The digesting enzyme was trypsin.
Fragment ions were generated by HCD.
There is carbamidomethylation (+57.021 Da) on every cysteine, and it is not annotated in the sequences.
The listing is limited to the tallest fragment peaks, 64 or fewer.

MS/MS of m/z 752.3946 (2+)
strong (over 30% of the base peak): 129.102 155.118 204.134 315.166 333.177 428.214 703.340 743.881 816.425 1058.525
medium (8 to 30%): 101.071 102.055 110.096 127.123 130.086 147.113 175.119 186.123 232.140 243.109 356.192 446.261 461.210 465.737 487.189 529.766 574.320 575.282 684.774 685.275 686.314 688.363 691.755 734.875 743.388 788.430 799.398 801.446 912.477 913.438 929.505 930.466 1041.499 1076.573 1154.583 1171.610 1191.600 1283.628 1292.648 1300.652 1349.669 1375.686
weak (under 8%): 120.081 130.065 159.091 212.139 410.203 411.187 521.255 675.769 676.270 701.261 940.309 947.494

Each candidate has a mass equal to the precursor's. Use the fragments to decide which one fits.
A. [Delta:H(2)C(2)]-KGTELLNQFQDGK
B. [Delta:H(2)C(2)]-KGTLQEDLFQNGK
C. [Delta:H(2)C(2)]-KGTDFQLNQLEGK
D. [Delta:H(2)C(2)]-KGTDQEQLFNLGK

Option C.

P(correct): 0.90
Peaks accounted for:
- y2, 204.134
- precursor-17^2, 743.881
- y1-18, 129.102
- b1, 155.118
- y3-18, 315.166
- y3, 333.177
- b9, 1058.525
- b4, 428.214
- b7, 816.425
- b6, 703.340
- y1, 147.113
- y9, 1076.573
- y6, 688.363
- y4, 446.261
- b8, 930.466
- b11, 1300.652
- y12, 1349.669
- y7, 801.446
- b9^2, 529.766
- precursor-18^2, 743.388
- b10, 1171.610
- y2-18, 186.123
- y1-17, 130.086
- Q immonium, 101.071
- b9-17, 1041.499
- b6-17, 686.314
- b8-17, 913.438
- b8^2, 465.737
- b5, 575.282
- y8, 929.505
- a1, 127.123
- b7-17, 799.398
- int(NQ), 243.109
- y10, 1191.600
- E immonium, 102.055
- y5, 574.320
- y11, 1292.648
- b10-17, 1154.583
- b11-17, 1283.628
- int(QLN), 356.192
- y8-17, 912.477
- a7, 788.430
- b2, 212.139
- b4-18, 410.203
- F immonium, 120.081
- b9-17^2, 521.255
- b4-17, 411.187